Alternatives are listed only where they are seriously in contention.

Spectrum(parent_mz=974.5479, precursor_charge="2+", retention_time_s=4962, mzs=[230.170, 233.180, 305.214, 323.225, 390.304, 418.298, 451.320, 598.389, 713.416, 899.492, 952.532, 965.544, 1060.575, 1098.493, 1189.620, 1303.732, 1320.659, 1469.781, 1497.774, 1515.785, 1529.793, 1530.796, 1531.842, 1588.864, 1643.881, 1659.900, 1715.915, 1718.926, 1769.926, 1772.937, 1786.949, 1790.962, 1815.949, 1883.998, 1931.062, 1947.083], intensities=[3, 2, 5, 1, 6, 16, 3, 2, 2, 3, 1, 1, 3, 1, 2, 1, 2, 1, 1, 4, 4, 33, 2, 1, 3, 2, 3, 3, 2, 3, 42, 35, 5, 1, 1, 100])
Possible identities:
1. (tmtpro)-LPLMEC(cam)VQVTK(tmtpro) and a sodium ion in place of a proton (+21.982 Da), position not fixed by the fragments [40%]
Precursor neutral mass: 1947.081 Da
Explained peaks:
cleaved tag 305.214
a1 390.304
b1 418.298
y1 451.320
precursor-H2O^2 965.544
y7 1189.620
y8 1320.659
a10 1469.781
b10 1497.774
y10 1530.796

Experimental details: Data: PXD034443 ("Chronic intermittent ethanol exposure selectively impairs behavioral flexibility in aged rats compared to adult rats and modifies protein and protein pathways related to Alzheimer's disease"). Derived from Rattus norvegicus. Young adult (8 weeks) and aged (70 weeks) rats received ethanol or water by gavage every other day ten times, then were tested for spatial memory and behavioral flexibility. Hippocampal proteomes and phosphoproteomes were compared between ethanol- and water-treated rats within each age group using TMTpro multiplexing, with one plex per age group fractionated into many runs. Recorded for this sample: material: hippocampus; time: aged (70 weeks old at start); tmt mix: ethanol gavage and water gavage rats; fraction: 15. Proteins were subjected to digestion with trypsin. Spectrometer: Q Exactive HF.